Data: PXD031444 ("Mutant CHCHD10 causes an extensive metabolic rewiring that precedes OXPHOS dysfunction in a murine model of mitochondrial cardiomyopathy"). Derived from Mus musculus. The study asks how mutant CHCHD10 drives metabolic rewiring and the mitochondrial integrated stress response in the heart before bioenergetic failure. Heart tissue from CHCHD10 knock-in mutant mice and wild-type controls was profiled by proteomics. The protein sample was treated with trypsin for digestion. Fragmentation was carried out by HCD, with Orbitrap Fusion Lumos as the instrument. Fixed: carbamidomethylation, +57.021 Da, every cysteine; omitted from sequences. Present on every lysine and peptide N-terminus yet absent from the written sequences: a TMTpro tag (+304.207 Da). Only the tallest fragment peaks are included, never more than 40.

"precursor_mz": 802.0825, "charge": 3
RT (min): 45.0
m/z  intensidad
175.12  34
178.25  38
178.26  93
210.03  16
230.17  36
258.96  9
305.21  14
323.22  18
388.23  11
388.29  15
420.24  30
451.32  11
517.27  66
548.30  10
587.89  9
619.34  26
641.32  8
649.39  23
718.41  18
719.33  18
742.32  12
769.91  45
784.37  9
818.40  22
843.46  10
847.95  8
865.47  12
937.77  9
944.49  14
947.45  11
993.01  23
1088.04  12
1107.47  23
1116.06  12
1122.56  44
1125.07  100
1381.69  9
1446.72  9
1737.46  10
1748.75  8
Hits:
* DQAVFKCEVSDENVR (probable)
Molecular formula: C90[13C]14H168N24[15N]4O34S; Theoretical neutral mass: 2403.2350 Da; Precursor error: -3.9 ppm; Source protein: Myosin-binding protein C, cardiac-type (Mybpc3, O70468); Residues: 556-570; Protein's organism: Mus musculus; Precursor neutral mass: 2403.226 Da; Order taken from the database: S10-D11, N13-V14
Ions assigned:
- 517.27: y4
- 175.12: y1
- 420.24: b1
- 619.34: b3
- 993.01: y14(2+)
- 1107.47: y9
- 649.39: b6(2+)
- 818.40: y7
- 719.33: y6
- 718.41: b4
- 944.49: b11(2+)
- 305.21: cleaved tag
- 865.47: b5
- 388.23: y3
- 947.45: y8
- 843.46: b9(2+)
- 548.30: b2